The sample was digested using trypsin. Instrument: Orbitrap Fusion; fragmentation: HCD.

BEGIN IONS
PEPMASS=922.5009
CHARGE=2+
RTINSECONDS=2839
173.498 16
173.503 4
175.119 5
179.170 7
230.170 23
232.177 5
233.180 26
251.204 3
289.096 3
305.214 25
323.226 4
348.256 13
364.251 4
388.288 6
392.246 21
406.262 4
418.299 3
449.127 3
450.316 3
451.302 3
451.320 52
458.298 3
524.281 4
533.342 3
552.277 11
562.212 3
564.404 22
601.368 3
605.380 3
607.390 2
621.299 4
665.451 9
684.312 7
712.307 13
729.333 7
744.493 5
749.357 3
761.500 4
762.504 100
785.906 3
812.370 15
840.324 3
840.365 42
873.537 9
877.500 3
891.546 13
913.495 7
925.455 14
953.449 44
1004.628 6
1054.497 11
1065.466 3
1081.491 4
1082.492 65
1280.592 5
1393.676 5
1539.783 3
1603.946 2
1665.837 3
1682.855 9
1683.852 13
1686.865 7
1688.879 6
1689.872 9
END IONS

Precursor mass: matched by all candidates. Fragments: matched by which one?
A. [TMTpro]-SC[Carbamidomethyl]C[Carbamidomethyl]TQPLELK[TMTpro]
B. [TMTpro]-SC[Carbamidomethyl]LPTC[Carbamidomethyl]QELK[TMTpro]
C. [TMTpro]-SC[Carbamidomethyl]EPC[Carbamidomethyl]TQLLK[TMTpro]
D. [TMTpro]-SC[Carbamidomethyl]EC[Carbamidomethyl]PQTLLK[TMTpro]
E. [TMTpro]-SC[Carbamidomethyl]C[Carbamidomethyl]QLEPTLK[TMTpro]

Chosen: E ([TMTpro]-SC[Carbamidomethyl]C[Carbamidomethyl]QLEPTLK[TMTpro]). Match counts for b and y ions: 7 for A, 6 for B, 6 for C, 6 for D and 14 for E.

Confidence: 99%
Annotated peaks: 762.50 (y4) | 1082.49 (b6) | 451.32 (y1) | 953.45 (b5) | 840.37 (b4) | 305.21 (whole tag) | 564.40 (y2) | 392.25 (b1) | 812.37 (a4) | 925.46 (a5) | 712.31 (b3) | 891.55 (y5) | 552.28 (b2) | 1054.50 (a6) | 873.54 (y5-H2O) | 665.45 (y3) | 684.31 (a3) | 913.50 (precursor-H2O++) | 1004.63 (y6) | 744.49 (y4-H2O) | 1393.68 (b9) | 1280.59 (b8) | 524.28 (a2) | 364.25 (a1) | 562.21 (internal C[Carbamidomethyl]C[Carbamidomethyl]QL) | 289.10 (internal C[Carbamidomethyl]Q) | 449.13 (internal C[Carbamidomethyl]C[Carbamidomethyl]Q) | 1065.47 (b6-NH3)